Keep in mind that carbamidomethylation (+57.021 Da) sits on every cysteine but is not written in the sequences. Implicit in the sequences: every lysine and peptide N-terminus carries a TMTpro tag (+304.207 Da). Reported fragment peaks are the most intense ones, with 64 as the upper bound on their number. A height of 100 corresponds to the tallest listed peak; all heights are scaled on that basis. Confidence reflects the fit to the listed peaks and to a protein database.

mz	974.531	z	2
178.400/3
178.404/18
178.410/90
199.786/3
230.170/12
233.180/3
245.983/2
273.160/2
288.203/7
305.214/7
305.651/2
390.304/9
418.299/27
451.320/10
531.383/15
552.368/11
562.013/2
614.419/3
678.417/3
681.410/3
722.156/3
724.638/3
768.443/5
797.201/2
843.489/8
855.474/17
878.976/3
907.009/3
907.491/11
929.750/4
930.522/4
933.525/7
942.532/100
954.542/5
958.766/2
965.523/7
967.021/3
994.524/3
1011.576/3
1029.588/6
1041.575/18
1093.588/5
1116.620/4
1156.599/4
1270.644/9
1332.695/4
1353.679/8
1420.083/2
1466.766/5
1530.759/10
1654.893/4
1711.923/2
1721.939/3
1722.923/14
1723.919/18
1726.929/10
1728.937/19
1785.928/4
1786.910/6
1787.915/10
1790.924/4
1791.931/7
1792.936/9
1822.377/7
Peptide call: LLM[+15.9949]NDSVSSETK (confidence 99%)
PTMs: oxidation on M3; Elemental formula: C70[13C]14H144N16[15N]4O29S; Explained intensity: 52%; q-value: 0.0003; Taxon: Homo sapiens; Residues the ladder does not order: none
Peak assignments: y1 (451.320), y2 (552.368), y3 (681.410), y4 (768.443), y5 (855.474), y6 (954.542), y7 (1041.575), y8 (1156.599), y9 (1270.644), y11 (1530.759), b1 (418.299), b2 (531.383), b3 (678.417), b5 (907.491), b6 (994.524), b7 (1093.588), y10-64 (1353.679), y11-64 (1466.766), b3-64 (614.419), b5-64 (843.489), b6-64 (930.522), b7-64 (1029.588), b8-64 (1116.620), b10-64 (1332.695), a1 (390.304), prec-64^2 (942.532), prec-18^2 (965.523), whole tag (305.214)

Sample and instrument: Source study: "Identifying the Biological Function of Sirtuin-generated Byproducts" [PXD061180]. Source organism: Homo sapiens. Recorded for this sample: strain: HCT116; material: cell lysate; extract: soluble fraction after 48-58 °C heat gradient; multiplexed treatments: water control, O-acetyl-ADP-ribose, ADP-ribose, nicotinamide, NAD, AMP (1 mM each). Proteolysis: trypsin. MS2 spectra: HCD, acquired on Orbitrap Fusion Lumos.